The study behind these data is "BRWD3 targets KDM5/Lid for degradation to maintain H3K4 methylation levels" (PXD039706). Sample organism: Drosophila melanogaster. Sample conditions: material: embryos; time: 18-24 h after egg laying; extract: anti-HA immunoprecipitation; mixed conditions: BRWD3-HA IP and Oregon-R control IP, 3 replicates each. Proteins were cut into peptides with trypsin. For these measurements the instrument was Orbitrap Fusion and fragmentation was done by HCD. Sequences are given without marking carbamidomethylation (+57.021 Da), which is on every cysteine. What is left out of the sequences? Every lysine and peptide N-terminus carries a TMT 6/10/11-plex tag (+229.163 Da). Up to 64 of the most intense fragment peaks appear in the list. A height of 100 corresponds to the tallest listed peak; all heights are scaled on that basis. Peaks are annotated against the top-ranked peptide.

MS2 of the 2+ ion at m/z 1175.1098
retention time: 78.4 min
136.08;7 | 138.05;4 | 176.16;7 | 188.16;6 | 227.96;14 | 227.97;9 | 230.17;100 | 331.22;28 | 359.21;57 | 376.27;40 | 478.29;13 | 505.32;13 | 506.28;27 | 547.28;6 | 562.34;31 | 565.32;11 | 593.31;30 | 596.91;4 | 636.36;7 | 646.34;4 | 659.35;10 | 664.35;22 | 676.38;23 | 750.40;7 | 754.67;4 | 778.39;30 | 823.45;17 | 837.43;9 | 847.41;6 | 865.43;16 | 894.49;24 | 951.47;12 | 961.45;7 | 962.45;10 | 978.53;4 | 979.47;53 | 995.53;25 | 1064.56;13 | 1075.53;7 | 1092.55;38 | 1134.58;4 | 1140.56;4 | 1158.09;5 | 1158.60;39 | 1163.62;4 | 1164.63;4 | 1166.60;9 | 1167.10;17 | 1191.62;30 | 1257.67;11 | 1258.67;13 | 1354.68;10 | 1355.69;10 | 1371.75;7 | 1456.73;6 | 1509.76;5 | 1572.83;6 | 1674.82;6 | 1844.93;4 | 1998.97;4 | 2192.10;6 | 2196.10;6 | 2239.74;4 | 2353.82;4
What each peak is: Y immonium = 136.08, cleaved tag = 230.17, a1 = 331.22, b1 = 359.21, y1 = 376.27, a2 = 478.29, y2 = 505.32, b2 = 506.28, y3 = 562.34, a3 = 565.32, b3 = 593.31, a4 = 636.36, b4-18 = 646.34, y4-17 = 659.35, b4 = 664.35, y4 = 676.38, a5 = 750.40, b5 = 778.39, y5 = 823.45, a6 = 837.43, b6-18 = 847.41, b6 = 865.43, y6 = 894.49, a7 = 951.47, b7-18 = 961.45, b7 = 979.47, y7 = 995.53, a8 = 1064.56, b8-17 = 1075.53, b8 = 1092.55, y8 = 1158.60, a9 = 1163.62, a9 13C = 1164.63, parent-17^2+ = 1166.60, parent-17^2+ 13C = 1167.10, b9 = 1191.62, y9 = 1257.67, y9 13C = 1258.67, b10 = 1354.68, b10 13C = 1355.69
Leading candidate: EFSANSNLVYTAFNGEK - 99%
PTMs: only the fixed ones
Mass error: -0.2 ppm
Matched intensity: 86%
Bonds covered: 16 of 16
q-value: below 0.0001
Taxon: Drosophila melanogaster
Neutral mass: 2348.205 Da
Order not fixed by the main ion series: none